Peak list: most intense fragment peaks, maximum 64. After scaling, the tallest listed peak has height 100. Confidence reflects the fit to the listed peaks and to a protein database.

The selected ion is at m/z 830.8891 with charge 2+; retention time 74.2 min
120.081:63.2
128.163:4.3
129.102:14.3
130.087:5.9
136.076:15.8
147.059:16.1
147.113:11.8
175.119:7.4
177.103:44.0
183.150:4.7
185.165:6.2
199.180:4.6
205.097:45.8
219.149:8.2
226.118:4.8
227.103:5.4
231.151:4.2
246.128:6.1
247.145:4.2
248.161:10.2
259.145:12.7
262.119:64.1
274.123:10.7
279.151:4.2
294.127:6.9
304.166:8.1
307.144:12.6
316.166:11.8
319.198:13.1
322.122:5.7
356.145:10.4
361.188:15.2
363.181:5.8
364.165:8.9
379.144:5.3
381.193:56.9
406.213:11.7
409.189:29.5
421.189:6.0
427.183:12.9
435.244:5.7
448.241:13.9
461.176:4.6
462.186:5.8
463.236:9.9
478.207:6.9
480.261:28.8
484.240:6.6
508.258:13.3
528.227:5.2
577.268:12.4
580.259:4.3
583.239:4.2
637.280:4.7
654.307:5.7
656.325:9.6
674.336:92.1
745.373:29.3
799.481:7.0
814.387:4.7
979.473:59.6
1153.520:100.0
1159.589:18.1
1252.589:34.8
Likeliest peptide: GFGFVC(+71.04)FSAPEEATK [90%]
Mods: propionamide on C6
Calculated monoisotopic mass: 1659.7603 Da
Precursor error: +2.0 ppm
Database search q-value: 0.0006
Source protein: Polyadenylate-binding protein (PABP, D8LTD5)
Location: 383-397
Protein's organism: Ectocarpus siliculosus
Order not shown by the fragments: G1-F2, F7-S8, P10-E11
Fragment matches: 120.081 -> immonium F, 129.102 -> y1-H2O, 130.087 -> y1-NH3, 147.113 -> y1, 177.103 -> a2, 205.097 -> b2, 219.149 -> internal-FV-CO, 227.103 -> internal-PE, 246.128 -> internal-VC(+71.04)-CO, 247.145 -> internal-FV, 248.161 -> y2, 262.119 -> b3, 274.123 -> internal-VC(+71.04), 294.127 -> internal-C(+71.04)F-CO, 304.166 -> internal-GFV, 319.198 -> y3, 322.122 -> internal-C(+71.04)F, 356.145 -> internal-PEE, 381.193 -> a4, 409.189 -> b4, 421.189 -> internal-FVC(+71.04), 427.183 -> internal-APEE, 448.241 -> y4, 480.261 -> a5, 508.258 -> b5, 577.268 -> y10++, 656.325 -> y6-H2O, 674.336 -> y6, 745.373 -> y7, 979.473 -> y9, 1153.520 -> y10, 1252.589 -> y11

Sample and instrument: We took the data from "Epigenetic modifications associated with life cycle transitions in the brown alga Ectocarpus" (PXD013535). Derived from Ectocarpus siliculosus. Experimental condition: strain: Ec32; material: histones from isolated nuclei; extract: acid-extracted histones, SDS-PAGE gel band, protease digest. The proteins underwent trypsin digestion. Fragmentation: HCD; instrument: Q Exactive HF-X.